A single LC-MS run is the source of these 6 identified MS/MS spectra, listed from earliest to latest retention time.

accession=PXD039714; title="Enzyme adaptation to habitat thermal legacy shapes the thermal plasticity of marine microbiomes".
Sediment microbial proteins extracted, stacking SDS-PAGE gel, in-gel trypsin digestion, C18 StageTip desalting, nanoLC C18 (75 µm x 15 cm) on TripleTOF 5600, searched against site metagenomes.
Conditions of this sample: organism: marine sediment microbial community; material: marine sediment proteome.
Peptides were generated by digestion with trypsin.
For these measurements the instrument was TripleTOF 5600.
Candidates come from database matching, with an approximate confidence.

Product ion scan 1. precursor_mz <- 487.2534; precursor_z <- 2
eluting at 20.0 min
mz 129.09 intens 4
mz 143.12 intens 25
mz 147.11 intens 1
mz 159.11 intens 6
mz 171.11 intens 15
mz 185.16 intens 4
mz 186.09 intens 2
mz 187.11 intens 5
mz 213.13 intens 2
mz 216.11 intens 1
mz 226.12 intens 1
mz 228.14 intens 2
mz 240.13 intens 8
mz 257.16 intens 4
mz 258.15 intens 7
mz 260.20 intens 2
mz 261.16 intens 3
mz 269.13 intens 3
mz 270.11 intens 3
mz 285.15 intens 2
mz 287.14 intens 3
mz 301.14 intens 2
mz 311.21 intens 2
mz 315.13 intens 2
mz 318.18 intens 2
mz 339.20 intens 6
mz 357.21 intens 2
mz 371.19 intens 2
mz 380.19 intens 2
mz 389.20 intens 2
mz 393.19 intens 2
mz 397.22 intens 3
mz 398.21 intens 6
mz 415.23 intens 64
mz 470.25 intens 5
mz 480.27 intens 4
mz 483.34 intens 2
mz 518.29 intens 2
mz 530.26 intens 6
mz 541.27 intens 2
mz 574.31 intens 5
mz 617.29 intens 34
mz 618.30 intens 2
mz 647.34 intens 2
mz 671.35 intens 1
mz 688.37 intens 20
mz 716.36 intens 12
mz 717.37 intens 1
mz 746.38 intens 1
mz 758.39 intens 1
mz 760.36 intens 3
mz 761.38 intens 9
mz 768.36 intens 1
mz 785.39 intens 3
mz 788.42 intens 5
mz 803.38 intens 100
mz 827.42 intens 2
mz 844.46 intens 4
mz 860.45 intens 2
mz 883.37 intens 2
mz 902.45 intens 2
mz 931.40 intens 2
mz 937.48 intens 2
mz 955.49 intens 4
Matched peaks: a2 = 143.12, y1 = 147.11, internal-VS-CO = 159.11, b2 = 171.11, internal-VS = 187.11, b3-H2O = 240.13, b3 = 258.15, y2 = 261.16, internal-PGN = 269.13, internal-DPG = 270.11, y3 = 318.18, b4-H2O = 339.20, b4 = 357.21, y8-H2O(2+) = 393.19, y4-H2O = 397.22, y4-NH3 = 398.21, y4 = 415.23, y5 = 530.26, b6-H2O = 541.27, y6 = 617.29, y7 = 716.36, y8-H2O = 785.39, y8 = 803.38, y9 = 902.45
Rank 1: AVSVSDPGNK - secure
PTMs: none | Theoretical neutral mass: 972.4876 Da | Error: +4.7 ppm | Intensity explained: 73% | Bond coverage: 9 of 9 | Residues the ladder does not order: none

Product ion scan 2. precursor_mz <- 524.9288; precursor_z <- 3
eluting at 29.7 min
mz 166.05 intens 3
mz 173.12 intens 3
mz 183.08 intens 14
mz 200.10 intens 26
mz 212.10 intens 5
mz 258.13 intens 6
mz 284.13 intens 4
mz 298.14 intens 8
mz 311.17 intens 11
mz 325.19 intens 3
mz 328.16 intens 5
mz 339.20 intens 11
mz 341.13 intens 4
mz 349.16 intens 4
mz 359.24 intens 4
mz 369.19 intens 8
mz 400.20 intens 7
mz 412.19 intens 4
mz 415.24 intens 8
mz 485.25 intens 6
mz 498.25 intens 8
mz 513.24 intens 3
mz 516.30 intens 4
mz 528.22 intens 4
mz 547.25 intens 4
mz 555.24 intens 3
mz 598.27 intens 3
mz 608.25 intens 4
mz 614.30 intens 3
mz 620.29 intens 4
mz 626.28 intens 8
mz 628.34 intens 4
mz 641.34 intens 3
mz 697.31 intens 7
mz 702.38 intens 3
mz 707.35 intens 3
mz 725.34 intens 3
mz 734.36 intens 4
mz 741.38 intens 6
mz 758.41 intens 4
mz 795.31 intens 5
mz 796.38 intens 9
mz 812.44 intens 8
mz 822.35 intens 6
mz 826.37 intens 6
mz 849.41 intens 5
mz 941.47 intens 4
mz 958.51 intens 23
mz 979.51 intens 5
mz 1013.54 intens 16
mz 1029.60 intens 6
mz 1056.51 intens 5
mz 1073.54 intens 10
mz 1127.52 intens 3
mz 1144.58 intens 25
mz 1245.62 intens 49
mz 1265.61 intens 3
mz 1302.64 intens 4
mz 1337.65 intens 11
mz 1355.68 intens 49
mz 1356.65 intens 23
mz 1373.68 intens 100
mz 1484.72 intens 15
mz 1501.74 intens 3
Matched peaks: b2-NH3 = 183.08, b2 = 200.10, b3 = 328.16, y3 = 359.24, b4-NH3 = 412.19, y7(2+) = 415.24, y7-NH3 = 812.44, y8 = 958.51, y9-NH3 = 1056.51, y9 = 1073.54, y10 = 1144.58, y11 = 1245.62, y12-H2O = 1355.68, y12-NH3 = 1356.65, y12 = 1373.68, y13-NH3 = 1484.72, y13 = 1501.74
Rank 1: AQQTADEANERALR - secure
PTMs: none | Theoretical neutral mass: 1571.7652 Da | Error: -0.4 ppm | Intensity explained: 60% | Bond coverage: 8 of 13 | Residues the ladder does not order: A8-R11, A12-R14

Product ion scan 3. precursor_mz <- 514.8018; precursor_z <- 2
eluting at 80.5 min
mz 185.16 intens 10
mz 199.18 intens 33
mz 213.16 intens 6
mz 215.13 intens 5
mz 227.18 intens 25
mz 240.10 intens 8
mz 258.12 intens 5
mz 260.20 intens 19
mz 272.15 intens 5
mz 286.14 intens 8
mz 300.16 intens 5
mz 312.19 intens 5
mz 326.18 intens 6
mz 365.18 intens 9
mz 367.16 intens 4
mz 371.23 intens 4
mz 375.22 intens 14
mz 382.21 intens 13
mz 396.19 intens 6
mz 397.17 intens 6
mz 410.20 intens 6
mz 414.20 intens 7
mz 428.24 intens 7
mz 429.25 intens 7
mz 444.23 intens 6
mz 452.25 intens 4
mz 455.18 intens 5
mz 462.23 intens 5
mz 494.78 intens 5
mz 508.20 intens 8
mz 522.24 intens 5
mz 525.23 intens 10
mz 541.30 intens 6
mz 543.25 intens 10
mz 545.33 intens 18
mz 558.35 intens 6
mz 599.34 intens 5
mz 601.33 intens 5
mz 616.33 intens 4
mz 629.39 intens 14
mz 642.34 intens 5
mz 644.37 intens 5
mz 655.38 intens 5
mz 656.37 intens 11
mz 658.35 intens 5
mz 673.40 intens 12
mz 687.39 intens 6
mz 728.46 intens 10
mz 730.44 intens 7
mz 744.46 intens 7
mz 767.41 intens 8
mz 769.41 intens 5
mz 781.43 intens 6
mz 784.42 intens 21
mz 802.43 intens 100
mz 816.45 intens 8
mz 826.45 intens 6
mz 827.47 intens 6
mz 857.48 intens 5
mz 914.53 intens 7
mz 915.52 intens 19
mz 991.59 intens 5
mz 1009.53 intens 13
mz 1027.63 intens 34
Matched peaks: a2 = 199.18, b2 = 227.18, y2 = 260.20, y3 = 375.22, internal-QGID = 414.20, b5 = 541.30, y5 = 545.33, y6-H2O = 655.38, y6-NH3 = 656.37, y6 = 673.40, b7 = 769.41, y7-H2O = 784.42, y7 = 802.43, y8 = 915.52
Rank 1: LIEQGIDIK - secure
PTMs: none | Theoretical neutral mass: 1027.5914 Da | Error: -2.2 ppm | Intensity explained: 45% | Bond coverage: 7 of 8 | Residues the ladder does not order: I8-K9

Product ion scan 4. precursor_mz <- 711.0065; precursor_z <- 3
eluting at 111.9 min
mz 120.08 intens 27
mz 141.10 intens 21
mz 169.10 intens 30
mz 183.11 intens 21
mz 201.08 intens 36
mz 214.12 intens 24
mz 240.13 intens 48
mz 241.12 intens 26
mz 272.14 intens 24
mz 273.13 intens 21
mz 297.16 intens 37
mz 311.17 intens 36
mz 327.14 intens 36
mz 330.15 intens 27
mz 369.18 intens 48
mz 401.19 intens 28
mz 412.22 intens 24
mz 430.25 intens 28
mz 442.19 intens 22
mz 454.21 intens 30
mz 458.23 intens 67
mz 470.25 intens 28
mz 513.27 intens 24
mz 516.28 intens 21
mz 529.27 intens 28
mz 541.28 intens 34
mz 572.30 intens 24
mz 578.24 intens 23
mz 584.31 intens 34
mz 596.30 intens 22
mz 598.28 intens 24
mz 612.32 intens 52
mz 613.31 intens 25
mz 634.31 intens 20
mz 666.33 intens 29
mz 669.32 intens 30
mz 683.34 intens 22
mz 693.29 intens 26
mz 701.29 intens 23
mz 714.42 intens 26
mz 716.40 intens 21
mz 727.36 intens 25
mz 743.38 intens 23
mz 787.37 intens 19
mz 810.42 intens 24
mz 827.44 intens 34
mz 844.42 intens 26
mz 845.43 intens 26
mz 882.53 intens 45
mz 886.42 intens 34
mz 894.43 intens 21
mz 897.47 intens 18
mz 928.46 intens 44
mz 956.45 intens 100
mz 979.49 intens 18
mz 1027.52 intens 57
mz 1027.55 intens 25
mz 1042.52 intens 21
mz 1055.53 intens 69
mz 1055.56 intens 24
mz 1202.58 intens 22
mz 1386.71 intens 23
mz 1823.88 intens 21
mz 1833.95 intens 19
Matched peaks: imm. F = 120.08, y2-H2O = 201.08, internal-AAP = 240.13, internal-AAAP = 311.17, y5 = 458.23, y6 = 529.27, b5 = 541.28, b6 = 612.32, a10 = 928.46, b10 = 956.45, a11 = 1027.52, b11 = 1055.53, b12 = 1202.58, b19-H2O = 1823.88
Rank 1: GRNNVAGGTEVFEEAAAPAAEA - probable
PTMs: none | Theoretical neutral mass: 2129.9978 Da | Error: -0.0 ppm | Intensity explained: 33% | Bond coverage: 7 of 21 | Residues the ladder does not order: G1-V5, G7-E10, E13-A16, P18-A22

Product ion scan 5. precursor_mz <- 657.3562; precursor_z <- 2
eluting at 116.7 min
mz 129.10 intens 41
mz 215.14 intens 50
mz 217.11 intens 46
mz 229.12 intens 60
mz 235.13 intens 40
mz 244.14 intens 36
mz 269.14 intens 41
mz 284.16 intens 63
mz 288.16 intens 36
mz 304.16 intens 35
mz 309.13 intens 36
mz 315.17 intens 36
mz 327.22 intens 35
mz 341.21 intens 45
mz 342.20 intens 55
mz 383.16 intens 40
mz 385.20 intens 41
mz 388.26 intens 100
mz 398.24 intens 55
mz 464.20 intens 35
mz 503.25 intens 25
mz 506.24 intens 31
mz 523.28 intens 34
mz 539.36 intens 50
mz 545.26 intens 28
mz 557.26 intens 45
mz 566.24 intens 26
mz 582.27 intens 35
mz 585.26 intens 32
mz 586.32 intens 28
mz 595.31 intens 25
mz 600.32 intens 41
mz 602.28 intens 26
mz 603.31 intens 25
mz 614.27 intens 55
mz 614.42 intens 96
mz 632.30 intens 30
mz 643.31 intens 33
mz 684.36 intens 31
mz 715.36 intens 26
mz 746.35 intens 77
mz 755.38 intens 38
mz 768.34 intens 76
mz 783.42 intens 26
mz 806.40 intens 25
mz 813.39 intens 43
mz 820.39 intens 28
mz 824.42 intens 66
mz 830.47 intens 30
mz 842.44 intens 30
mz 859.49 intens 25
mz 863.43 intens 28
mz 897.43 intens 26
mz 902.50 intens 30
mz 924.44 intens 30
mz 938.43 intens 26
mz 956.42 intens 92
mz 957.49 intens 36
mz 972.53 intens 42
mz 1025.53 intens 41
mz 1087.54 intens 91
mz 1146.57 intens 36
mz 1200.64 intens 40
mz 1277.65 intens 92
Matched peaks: y2 = 304.16, b3 = 342.20, y4 = 503.25, y5 = 632.30, y6 = 746.35, y8 = 972.53, y9 = 1087.54, y10 = 1200.64
Rank 1: LIDLLNEAQER - probable
PTMs: none | Theoretical neutral mass: 1312.6987 Da | Error: -0.6 ppm | Intensity explained: 14% | Bond coverage: 7 of 10 | Residues the ladder does not order: A8-Q9, E10-R11

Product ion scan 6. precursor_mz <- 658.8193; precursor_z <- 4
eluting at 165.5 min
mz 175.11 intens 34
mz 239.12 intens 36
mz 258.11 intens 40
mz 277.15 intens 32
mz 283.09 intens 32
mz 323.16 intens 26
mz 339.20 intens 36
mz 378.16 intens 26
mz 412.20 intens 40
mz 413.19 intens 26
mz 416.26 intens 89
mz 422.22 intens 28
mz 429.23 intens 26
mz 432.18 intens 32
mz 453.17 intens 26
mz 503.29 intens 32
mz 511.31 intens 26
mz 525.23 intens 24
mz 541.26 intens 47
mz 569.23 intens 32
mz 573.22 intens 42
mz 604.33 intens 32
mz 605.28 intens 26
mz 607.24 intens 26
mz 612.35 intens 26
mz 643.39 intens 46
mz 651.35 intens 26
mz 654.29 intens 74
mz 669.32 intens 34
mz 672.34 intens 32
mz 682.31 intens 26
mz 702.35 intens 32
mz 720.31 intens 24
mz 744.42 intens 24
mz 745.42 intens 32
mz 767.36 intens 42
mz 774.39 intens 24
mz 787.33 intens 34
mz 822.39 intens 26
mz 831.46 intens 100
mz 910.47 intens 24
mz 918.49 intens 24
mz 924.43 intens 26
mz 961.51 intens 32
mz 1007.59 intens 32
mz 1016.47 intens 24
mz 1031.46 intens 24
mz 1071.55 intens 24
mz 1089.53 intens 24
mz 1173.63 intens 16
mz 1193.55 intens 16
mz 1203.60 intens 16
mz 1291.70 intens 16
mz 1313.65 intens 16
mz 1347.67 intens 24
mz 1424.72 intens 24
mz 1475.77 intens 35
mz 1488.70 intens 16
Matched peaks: internal-AEG = 258.11, y3 = 416.26, y5 = 643.39, b7-H2O = 654.29, y6 = 744.42, b8-H2O = 767.36, y14(2+) = 774.39, y7 = 831.46, y17(2+) = 924.43, y9-NH3 = 1071.55, y12 = 1347.67
Rank 1: NANDGISIAQTAEGAMQESTNILQR - probable
PTMs: none | Theoretical neutral mass: 2631.2559 Da | Error: -2.9 ppm | Intensity explained: 28% | Bond coverage: 7 of 24 | Residues the ladder does not order: N1-I8, A9-T11, A12-E13, G14-E18, N21-I22, L23-R25